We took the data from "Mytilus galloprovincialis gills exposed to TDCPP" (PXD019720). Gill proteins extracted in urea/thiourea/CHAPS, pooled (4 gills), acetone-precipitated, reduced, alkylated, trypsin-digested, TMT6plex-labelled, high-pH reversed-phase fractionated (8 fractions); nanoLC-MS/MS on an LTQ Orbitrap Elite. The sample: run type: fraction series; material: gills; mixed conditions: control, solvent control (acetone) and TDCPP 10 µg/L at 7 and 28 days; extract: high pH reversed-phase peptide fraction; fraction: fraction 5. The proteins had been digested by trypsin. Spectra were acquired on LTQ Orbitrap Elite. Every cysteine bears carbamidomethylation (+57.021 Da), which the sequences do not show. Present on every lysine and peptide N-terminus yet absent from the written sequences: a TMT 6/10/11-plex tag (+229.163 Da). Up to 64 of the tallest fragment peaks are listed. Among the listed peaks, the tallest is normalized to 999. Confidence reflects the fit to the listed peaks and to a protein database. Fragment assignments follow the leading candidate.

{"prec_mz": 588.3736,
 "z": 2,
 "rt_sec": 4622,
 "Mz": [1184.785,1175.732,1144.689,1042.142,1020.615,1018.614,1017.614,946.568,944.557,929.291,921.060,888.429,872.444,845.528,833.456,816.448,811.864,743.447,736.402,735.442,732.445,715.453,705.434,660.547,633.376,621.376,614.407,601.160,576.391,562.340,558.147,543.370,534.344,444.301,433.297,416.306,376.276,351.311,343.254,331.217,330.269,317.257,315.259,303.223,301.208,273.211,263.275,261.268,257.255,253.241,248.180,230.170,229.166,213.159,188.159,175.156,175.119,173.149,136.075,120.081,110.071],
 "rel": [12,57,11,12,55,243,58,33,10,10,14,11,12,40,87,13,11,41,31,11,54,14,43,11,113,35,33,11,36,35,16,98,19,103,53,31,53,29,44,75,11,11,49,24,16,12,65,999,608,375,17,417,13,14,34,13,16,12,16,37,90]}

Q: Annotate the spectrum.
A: {"y1+": 376.276, "y2+": 433.297, "y3+": 562.340, "y4+": 633.376, "y5+": 732.445, "y6+": 845.528, "b1+": 331.217, "b2+": 444.301, "b3+": 543.370, "b4+": 614.407, "b5+": 743.447, "a1+": 303.223, "a2+": 416.306, "a5+": 715.453, "p+": 1175.732, "tag ion": 230.170}

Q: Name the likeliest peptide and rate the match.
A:
- TIVAEGK: 98%

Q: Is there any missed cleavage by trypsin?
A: No, none.

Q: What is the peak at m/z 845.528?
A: m/z 845.528 is y6+: the last 6 residues (IVAEGK), charge 1+.

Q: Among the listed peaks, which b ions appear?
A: b1, b2, b3, b4 and b5.

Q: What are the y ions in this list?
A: y1, y2, y3, y4, y5 and y6.